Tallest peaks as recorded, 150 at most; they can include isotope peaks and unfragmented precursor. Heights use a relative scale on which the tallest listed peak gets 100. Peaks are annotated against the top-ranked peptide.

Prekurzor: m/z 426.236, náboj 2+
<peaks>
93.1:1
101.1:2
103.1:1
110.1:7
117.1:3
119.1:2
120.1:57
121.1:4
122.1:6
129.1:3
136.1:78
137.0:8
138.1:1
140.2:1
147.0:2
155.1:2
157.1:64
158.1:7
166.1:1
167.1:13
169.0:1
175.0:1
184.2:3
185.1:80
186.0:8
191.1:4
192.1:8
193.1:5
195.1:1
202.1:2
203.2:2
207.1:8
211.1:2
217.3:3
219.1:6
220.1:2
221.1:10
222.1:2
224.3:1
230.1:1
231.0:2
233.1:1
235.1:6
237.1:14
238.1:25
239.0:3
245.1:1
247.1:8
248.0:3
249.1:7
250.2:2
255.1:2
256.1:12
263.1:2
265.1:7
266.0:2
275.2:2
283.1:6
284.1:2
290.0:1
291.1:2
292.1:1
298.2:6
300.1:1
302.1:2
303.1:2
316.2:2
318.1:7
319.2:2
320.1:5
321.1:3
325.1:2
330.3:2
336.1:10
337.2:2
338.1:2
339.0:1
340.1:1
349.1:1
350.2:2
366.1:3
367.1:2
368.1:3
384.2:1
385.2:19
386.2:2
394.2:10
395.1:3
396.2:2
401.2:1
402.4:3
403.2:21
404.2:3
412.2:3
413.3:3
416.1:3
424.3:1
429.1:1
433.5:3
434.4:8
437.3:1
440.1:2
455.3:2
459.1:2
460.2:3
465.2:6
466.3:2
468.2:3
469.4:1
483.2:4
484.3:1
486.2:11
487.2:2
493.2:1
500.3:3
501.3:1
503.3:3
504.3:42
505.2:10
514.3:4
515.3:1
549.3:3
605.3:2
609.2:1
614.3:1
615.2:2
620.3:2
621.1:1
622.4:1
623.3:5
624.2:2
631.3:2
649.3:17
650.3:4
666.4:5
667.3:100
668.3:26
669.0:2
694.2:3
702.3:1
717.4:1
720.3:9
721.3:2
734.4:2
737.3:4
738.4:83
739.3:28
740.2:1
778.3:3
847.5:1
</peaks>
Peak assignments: immonium F = 120.1 | immonium Y = 136.1 | a2 = 157.1 | b2-H2O or y1-H2O = 167.1 | y1 or b2 = 185.1 | y2-H2O = 238.1 | y2 = 256.1 | a3 = 320.1 | y3-H2O = 385.2 | y3 = 403.2 | y3 isotope = 404.2 | y4-H2O = 486.2 | y4 = 504.3 | y4 isotope = 505.2 | b6-H2O or y5-H2O = 649.3 | y5 = 667.3 | y5 isotope = 668.3 | y6-H2O = 720.3 | y6 = 738.4 | y6 isotope = 739.3
Match: IAYTFAR[+10.0083] - confident, 99%
Mods: a heavy SILAC label on R7
Monoisotopic mass: 850.4577 Da
Backbone bonds with an ion: 5 of 6
Protein match: Lon protease homolog, mitochondrial (LONP1, P36776)
Residues: 816-822
Neutral mass: 850.457 Da
Residues whose order the peaks leave open: A6-R7

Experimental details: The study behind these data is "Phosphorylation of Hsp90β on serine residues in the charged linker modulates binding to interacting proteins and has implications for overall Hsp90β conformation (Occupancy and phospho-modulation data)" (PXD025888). The biological source of the sample is Homo sapiens. Instrument for these spectra: Orbitrap Fusion. Fragments were measured at unit resolution, so match them within 0.5 m/z.